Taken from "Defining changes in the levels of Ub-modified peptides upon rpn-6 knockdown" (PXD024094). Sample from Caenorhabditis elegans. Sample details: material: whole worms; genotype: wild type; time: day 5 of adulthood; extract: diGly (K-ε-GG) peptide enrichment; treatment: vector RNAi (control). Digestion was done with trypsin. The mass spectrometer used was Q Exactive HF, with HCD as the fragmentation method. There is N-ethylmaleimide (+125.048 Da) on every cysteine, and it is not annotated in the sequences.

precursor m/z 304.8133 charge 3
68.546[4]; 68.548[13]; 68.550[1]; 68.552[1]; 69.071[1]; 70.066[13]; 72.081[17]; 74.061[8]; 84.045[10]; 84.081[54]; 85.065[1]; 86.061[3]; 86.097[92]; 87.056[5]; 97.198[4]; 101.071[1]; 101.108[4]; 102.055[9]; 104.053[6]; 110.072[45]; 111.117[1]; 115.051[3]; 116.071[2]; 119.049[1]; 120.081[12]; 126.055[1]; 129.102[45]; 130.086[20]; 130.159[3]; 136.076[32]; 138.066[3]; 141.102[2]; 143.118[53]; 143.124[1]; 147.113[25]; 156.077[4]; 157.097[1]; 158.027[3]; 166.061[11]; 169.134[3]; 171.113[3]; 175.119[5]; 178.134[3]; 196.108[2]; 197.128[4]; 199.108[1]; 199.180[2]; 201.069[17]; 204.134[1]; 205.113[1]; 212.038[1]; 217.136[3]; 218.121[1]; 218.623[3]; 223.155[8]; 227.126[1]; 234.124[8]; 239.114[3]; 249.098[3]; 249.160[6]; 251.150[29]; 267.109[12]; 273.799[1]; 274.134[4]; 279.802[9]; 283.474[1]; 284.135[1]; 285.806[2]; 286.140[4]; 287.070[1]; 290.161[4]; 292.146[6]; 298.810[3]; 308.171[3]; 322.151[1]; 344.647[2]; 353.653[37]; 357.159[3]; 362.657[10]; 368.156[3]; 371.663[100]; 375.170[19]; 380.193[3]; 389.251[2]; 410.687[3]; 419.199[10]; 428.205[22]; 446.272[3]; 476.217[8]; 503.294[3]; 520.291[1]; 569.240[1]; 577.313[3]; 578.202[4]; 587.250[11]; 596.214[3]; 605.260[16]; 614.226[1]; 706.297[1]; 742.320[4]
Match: GLHETCK (almost certain, 99%)
Modifications: only the fixed ones
Formula: C38H61N11O13S
Theoretical neutral mass: 911.4171 Da
Precursor error: +1.1 ppm
Share of listed intensity explained: 68%
Protein's organism: Caenorhabditis elegans
Neutral mass: 911.418 Da
Order not shown by the fragments: none
Ions assigned:
  74.061 y1++
  84.045 imm(E-H2O)
  84.081 imm(K-NH3)
  86.097 imm(L/I)
  101.108 imm(K)
  102.055 imm(E)
  110.072 imm(H)
  129.102 y1-H2O+
  130.086 y1-NH3+
  143.118 a2+
  147.113 y1+
  171.113 b2+
  223.155 int. LH-CO
  239.114 int. HE-CO
  249.098 int. HE-H2O
  251.150 int. LH
  267.109 int. HE
  285.806 y6+++
  290.161 b3-H2O+
  298.810 prec-H2O+++
  308.171 b3+
  357.159 y2-H2O+
  362.657 y5-H2O++
  368.156 int. HET
  371.663 y5++
  375.170 y2+
  380.193 int. LHE
  419.199 b4-H2O+
  428.205 y6++
  476.217 y3+
  587.250 y4-H2O+
  596.214 int. HETC
  605.260 y4+
  742.320 y5+